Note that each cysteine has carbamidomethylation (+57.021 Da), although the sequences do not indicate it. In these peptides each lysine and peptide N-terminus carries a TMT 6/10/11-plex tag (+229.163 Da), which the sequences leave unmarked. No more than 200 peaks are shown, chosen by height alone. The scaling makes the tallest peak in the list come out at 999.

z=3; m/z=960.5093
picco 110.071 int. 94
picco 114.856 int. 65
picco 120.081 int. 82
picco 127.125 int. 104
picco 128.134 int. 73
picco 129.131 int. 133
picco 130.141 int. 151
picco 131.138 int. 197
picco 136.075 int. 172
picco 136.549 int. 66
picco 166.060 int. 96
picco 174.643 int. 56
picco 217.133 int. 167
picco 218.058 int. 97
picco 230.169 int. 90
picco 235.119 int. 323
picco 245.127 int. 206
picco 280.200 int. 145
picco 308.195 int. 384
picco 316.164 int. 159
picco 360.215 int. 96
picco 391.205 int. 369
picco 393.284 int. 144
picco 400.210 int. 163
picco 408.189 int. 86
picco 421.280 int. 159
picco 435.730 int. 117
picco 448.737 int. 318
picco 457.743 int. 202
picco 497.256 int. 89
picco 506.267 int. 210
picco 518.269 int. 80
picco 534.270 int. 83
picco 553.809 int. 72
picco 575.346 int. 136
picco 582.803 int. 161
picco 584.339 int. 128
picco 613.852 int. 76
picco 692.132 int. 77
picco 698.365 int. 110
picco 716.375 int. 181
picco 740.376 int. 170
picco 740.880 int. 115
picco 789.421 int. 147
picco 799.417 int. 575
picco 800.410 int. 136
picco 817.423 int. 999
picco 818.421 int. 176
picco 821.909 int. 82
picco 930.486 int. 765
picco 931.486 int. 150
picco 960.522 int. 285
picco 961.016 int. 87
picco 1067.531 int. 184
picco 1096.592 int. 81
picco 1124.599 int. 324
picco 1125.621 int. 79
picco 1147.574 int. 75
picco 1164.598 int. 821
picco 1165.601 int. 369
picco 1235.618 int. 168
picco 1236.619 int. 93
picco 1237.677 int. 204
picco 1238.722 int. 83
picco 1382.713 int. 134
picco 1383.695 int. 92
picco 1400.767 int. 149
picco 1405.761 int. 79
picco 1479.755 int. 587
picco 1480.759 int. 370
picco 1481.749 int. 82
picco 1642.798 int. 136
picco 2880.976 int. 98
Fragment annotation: none
Best match: unidentified
Measured neutral mass: 2878.506 Da

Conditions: The analysed material came from Gallus gallus. Recorded for this sample: strain: specific-pathogen-free chicken; material: bursa of Fabricius; fraction: 5. The digestion used trypsin. Spectra were recorded on Q Exactive Plus using HCD fragmentation.